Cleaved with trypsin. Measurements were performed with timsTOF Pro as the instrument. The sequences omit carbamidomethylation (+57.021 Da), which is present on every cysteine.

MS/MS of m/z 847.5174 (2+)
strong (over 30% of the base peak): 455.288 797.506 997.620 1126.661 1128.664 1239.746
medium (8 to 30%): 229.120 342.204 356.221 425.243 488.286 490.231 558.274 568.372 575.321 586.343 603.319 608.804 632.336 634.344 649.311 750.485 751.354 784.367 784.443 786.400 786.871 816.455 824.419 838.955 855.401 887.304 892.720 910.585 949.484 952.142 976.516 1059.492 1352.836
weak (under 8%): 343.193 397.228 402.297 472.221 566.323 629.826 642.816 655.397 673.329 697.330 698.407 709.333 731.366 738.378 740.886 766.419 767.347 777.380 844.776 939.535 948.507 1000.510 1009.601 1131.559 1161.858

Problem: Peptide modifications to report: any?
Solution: No.

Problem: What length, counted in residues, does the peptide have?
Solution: It contains 14 residues.

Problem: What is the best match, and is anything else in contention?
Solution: DLIIIESLPWLLLR, confident

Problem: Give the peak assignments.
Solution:
- 797.506: y6+
- 910.585: y7+
- 997.620: y8+
- 1126.661: y9+
- 1239.746: y10+
- 1352.836: y11+
- 229.120: b2+
- 342.204: b3+
- 455.288: b4+
- 568.372: b5+
- 784.443: b7+
- 356.221: internal IIE